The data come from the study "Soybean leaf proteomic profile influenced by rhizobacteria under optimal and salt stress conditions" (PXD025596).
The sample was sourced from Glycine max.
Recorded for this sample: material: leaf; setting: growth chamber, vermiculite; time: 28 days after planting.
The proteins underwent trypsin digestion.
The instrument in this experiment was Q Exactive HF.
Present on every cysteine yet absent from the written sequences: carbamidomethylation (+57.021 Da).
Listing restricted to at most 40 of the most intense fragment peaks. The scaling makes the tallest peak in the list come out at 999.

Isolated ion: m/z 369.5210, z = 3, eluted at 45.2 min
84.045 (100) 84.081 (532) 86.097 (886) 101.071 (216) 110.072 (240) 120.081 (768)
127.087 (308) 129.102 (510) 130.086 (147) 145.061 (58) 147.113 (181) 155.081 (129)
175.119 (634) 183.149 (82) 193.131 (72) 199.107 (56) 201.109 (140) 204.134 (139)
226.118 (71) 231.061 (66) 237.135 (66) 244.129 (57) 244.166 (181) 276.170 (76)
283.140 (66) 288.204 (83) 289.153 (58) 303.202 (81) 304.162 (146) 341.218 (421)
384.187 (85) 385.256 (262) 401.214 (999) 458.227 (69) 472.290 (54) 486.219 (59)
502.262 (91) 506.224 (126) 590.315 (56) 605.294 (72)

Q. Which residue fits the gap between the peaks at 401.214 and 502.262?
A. The peaks are 101.048 apart, matching threonine (T) with residue mass 101.048.

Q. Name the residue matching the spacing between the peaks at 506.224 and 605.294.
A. The spacing comes out at 99.070. That corresponds to valine (V), residue mass 99.068.

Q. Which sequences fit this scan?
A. FKDDVTPER (0.98)

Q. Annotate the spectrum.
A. 84.045 is E-H2O immonium, 84.081 is K-NH3 immonium, 120.081 is F immonium, 175.119 is y1, 201.109 is y3^2+, 276.170 is b2, 304.162 is y2, 384.187 is y3-NH3, 401.214 is y3, 458.227 is internal KDDV, 502.262 is y4, 506.224 is b4, 605.294 is b5

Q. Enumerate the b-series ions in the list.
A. b2, b4 and b5.

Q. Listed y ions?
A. y1, y2, y3 and y4.